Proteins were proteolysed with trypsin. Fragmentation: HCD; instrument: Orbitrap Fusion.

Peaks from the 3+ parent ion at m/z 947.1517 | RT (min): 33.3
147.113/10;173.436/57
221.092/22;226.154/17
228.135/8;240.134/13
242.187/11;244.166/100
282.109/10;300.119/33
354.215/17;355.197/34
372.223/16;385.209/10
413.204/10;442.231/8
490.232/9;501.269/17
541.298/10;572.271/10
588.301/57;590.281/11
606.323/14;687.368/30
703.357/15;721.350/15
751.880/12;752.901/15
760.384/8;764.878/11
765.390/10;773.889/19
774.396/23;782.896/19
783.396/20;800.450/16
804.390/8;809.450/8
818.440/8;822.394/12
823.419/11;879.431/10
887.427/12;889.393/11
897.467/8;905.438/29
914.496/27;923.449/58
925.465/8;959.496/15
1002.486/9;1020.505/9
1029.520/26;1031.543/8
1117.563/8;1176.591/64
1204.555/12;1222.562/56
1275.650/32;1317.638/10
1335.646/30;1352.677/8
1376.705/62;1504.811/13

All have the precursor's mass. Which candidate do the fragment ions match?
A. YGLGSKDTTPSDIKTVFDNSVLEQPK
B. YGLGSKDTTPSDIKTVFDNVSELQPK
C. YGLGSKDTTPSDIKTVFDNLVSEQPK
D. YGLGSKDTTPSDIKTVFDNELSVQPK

Best fit: C
Matched b and y ions stand at 23 for A, 22 for B, 25 for C and 22 for D.

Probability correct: 99%
Fragment assignments: 147.113: y1, 221.092: b2, 226.154: y2-H2O, 228.135: int. NL, 242.187: int. IK, 244.166: y2, 282.109: int. PSD-H2O, 300.119: int. PSD, 354.215: y3-H2O, 355.197: y3-NH3, 372.223: y3, 413.204: int. PSDI, 442.231: int. DNLV, 490.232: int. FDNL, 501.269: y4, 541.298: int. PSDIK, 588.301: y5, 606.323: b6, 687.368: y6, 721.350: b7, 752.901: y13²⁺, 773.889: b15-H2O²⁺, 774.396: b15-H2O²⁺+i, 782.896: b15²⁺, 783.396: b15²⁺+i, 800.450: y7, 804.390: b8-H2O, 809.450: y14²⁺, 822.394: b8, 823.419: b16-H2O²⁺, 897.467: y8-NH3, 905.438: b9-H2O, 914.496: y8, 923.449: b9, 1002.486: b10-H2O, 1020.505: b10, 1029.520: y9, 1117.563: y20²⁺, 1176.591: y10, 1204.555: b12-H2O, 1222.562: b12, 1275.650: y11, 1317.638: b13-H2O, 1335.646: b13, 1376.705: y12, 1504.811: y13